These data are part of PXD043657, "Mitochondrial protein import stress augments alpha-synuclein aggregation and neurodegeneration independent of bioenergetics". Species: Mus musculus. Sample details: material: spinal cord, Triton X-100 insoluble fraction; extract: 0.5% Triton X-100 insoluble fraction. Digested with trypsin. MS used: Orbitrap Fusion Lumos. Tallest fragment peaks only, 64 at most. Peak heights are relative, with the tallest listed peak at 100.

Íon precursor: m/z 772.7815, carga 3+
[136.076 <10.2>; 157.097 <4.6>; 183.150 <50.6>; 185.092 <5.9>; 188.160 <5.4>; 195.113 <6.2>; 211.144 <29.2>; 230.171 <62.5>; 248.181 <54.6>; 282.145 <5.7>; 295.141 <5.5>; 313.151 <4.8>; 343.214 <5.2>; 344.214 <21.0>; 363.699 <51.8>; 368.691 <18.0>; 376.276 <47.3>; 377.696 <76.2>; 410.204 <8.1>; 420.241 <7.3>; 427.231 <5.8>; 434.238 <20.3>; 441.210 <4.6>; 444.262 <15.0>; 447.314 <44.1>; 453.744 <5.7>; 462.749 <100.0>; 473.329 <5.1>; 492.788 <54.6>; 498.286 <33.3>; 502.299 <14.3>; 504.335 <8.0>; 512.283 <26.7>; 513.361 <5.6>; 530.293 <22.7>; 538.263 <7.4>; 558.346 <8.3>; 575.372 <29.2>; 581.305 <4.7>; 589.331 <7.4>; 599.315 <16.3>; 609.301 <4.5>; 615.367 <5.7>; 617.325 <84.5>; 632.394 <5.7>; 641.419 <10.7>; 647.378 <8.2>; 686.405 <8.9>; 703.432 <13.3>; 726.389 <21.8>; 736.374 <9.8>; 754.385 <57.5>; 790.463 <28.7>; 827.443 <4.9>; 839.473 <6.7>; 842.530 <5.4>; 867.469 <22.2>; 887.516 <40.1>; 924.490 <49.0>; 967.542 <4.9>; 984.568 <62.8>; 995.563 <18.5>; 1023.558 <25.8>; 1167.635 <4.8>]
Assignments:
int. GV 157.097
int. PI-CO 183.150
int. PS 185.092
int. PP 195.113
int. PI 211.144
cleaved tag 230.171
int. PPS 282.145
int. PSQ-H2O 295.141
int. PSQ 313.151
b1 344.214
b4-H2O^2 368.691
y1 376.276
b4^2 377.696
int. PPSQ 410.204
b5^2 434.238
int. PSQQ 441.210
y6^2 444.262
y2 447.314
b6-H2O^2 453.744
b6^2 462.749
y7^2 492.788
a2 502.299
b7^2 512.283
b2 530.293
int. PPSQQ 538.263
y3-NH3 558.346
y3 575.372
a3 589.331
b3-H2O 599.315
int. PPSQQA 609.301
b3 617.325
y4-NH3 686.405
y4 703.432
a4 726.389
b4-H2O 736.374
b4 754.385
y5 790.463
a5 839.473
b5 867.469
y6 887.516
b6 924.490
y7-NH3 967.542
y7 984.568
a7 995.563
b7 1023.558
Leading candidate: (tmt)-NWSHLGVPIVPPSQQAK(tmt)
Match confidence: almost certain, 99%
Monoisotopic mass: 2315.3156 Da; Explained intensity: 83%; Bond coverage: 14 of 16; Protein: Syntaxin-binding protein 3 (Stxbp3, Q60770); Protein positions: 441-457; Taxon: Mus musculus; Neutral mass: 2315.323 Da; Order taken from the database: P8-V10